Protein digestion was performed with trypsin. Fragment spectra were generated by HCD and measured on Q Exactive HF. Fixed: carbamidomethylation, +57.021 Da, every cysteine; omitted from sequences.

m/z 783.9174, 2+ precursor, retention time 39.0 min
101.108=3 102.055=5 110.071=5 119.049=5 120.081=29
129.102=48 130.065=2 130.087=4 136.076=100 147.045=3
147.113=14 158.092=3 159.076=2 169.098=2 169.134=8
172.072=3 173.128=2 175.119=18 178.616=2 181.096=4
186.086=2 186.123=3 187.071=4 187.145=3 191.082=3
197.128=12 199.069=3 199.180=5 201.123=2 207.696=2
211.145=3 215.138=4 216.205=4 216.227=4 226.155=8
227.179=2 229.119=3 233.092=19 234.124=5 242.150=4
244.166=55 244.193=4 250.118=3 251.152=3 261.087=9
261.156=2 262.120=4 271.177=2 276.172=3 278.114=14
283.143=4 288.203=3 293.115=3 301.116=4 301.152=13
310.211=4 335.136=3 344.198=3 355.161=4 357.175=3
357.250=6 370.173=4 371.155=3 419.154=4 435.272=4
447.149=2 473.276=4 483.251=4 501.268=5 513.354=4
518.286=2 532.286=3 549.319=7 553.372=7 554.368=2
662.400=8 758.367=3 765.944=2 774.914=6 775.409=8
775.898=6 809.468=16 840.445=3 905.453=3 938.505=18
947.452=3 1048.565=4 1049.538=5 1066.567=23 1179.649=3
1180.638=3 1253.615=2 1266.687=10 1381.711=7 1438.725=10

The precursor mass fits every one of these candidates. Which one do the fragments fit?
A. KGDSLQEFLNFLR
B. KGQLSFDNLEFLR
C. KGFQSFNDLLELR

Choice A (KGDSLQEFLNFLR).

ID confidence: 99%
Peak annotations:
101.108  a1+
102.055  E immonium
120.081  F immonium
158.092  y1-NH3+
169.098  b2-NH3+
175.119  y1+
186.123  b2+
271.177  y2-NH3+
283.143  b3-H2O+
288.203  y2+
301.152  b3+
370.173  b4-H2O+
371.155  b4-NH3+
435.272  y3+
473.276  a5+
483.251  b5-H2O+
501.268  b5+
532.286  y4-NH3+
549.319  y4+
662.400  y5+
758.367  b7+
774.914  prec-H2O++
775.409  prec-NH3++
809.468  y6+
938.505  y7+
1048.565  y8-H2O+
1049.538  y8-NH3+
1066.567  y8+
1179.649  y9+
1266.687  y10+
1381.711  y11+
1438.725  y12+